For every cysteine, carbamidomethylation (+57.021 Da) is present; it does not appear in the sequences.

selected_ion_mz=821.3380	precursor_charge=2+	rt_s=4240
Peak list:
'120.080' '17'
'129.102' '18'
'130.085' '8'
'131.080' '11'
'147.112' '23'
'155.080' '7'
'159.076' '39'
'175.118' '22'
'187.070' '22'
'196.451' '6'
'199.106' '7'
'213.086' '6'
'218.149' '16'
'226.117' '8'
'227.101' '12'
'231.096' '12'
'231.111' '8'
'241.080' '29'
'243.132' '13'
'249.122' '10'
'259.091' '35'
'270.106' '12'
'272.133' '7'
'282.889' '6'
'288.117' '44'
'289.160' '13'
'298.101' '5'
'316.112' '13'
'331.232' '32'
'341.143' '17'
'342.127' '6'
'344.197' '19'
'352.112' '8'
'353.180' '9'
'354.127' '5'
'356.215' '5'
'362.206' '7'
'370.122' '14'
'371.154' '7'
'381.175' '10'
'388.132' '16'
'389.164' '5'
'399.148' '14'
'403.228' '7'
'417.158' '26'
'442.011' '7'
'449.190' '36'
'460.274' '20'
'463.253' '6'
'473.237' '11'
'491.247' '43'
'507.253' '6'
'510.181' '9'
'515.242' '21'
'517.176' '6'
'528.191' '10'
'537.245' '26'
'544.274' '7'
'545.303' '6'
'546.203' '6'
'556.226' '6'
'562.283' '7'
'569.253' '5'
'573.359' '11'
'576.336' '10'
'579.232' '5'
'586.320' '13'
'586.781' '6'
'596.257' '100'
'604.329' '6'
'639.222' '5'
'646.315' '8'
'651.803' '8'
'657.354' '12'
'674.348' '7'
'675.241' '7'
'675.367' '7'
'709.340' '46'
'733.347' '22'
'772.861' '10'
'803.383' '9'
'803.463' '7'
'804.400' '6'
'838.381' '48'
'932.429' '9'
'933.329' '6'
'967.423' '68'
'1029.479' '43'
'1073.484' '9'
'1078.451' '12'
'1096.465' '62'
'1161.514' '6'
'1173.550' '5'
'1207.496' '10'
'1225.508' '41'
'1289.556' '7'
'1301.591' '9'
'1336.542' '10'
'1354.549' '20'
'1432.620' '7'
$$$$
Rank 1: TGEEEEEEIFCNR - 0.99
Mods: only the fixed ones
Matched intensity: 56%
Backbone bonds with an ion: 11 of 12
Species: Sparus aurata
Marked peaks:
175.118 → y1
289.160 → y2
449.190 → y3
596.257 → y4
709.340 → y5
838.381 → y6
967.423 → y7
1096.465 → y8
1225.508 → y9
1354.549 → y10
159.076 → b2
288.117 → b3
417.158 → b4
546.203 → b5
675.241 → b6
933.329 → b8
272.133 → y2-NH3
579.232 → y4-NH3
1078.451 → y8-H2O
1207.496 → y9-H2O
1336.542 → y10-H2O
270.106 → b3-H2O
399.148 → b4-H2O
528.191 → b5-H2O
131.080 → a2
389.164 → a4
187.070 → internal GE
231.096 → internal EE-CO
241.080 → internal EE-H2O
243.132 → internal EI
259.091 → internal EE
298.101 → internal GEE-H2O
316.112 → internal GEE
370.122 → internal EEE-H2O
388.132 → internal EEE
517.176 → internal EEEE
120.080 → imm. F

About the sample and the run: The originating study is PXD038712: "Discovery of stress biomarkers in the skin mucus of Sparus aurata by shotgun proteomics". In terms of species, the sample is from Sparus aurata. Experimental condition: material: skin mucus; treatment: repeated net-handling. Digestion of the proteins employed trypsin. Instrument | Q Exactive.